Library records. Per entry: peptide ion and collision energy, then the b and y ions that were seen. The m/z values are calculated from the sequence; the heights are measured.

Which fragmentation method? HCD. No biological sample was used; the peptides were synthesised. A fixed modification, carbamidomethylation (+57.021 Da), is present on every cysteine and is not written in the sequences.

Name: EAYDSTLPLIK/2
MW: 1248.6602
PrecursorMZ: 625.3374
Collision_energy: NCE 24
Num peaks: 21
147.11 30 y1
201.09 43 b2
260.20 10 y2
364.15 9 b3
373.28 4 y3
386.25 1 y7++
443.77 1 y8++
470.33 100 y4
479.18 7 b4
525.30 29 y9++
560.82 2 y10++
566.21 3 b5
583.42 32 y5
667.26 2 b6
684.47 48 y6
771.50 84 y7
780.34 4 b7
886.52 86 y8
1049.59 50 y9
1103.56 2 b10
1120.62 3 y10

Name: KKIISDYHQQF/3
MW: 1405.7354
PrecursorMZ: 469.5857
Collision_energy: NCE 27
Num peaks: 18
129.10 28 b2++
166.09 82 y1
242.19 11 b4++
257.20 12 b2
294.14 4 y2
343.22 10 b6++
370.28 12 b3
483.37 10 b4
493.28 32 b8++
557.31 84 b9++
559.26 5 y4
570.40 6 b5
621.34 100 b10++
685.42 11 b6
722.33 10 y5
837.35 10 y6
848.49 8 b7
924.38 9 y7

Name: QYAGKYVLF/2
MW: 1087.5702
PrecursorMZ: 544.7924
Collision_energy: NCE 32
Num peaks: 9
166.09 100 y1
279.17 56 y2
292.13 11 b2
363.17 8 b3
548.28 5 b5
726.42 14 y6
797.46 23 y7
810.41 11 b7
923.50 7 b8

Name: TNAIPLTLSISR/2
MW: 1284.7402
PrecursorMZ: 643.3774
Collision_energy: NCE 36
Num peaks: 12
175.12 3 y1
216.10 47 b2
287.14 60 b3
400.22 1 b4
443.77 1 y8++
462.27 2 y4
575.35 2 y5
676.40 6 y6
789.48 3 y7
886.54 100 y8
999.62 5 y9
1070.66 5 y10

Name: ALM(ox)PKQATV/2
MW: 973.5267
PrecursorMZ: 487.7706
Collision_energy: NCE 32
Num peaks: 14
118.09 41 y1
185.13 63 b2
219.13 42 y2
332.16 17 b3
343.19 5 b6++
395.71 8 y7++
418.23 13 y4
429.23 6 b8++
546.32 13 y5
643.38 100 y6
685.37 11 b6
756.41 21 b7
790.41 31 y7
857.45 9 b8

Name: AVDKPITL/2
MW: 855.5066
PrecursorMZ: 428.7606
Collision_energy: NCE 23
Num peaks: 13
132.10 33 y1
171.11 32 b2
233.15 22 y2
286.14 3 b3
363.21 6 b7++
393.24 6 y7++
414.23 3 b4
443.29 16 y4
571.38 7 y5
624.37 26 b6
686.41 100 y6
725.42 32 b7
785.48 5 y7

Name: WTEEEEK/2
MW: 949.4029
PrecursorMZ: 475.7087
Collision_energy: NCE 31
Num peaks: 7
147.11 32 y1
276.16 44 y2
288.13 7 b2
405.20 18 y3
534.24 26 y4
663.28 61 y5
764.33 100 y6

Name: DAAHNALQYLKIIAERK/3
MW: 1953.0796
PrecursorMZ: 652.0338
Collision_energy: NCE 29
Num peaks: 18
187.07 25 b2
395.17 38 b4
411.20 25 b8++
429.28 25 y7++
492.73 12 b9++
503.29 38 y4
580.25 12 b6
616.38 75 y5
669.86 38 b12++
693.33 25 b7
723.45 25 y12++
729.46 100 y6
780.47 88 y13++
821.39 38 b8
849.00 38 y14++
857.56 50 y7
984.45 38 b9
1097.54 38 b10

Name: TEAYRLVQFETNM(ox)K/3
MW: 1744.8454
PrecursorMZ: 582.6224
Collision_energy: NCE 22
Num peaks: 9
231.10 40 b2
481.26 13 b8++
509.24 7 y4
638.28 7 y5
722.87 13 y11++
758.38 100 y12++
785.35 13 y6
822.91 7 y13++
833.45 7 b7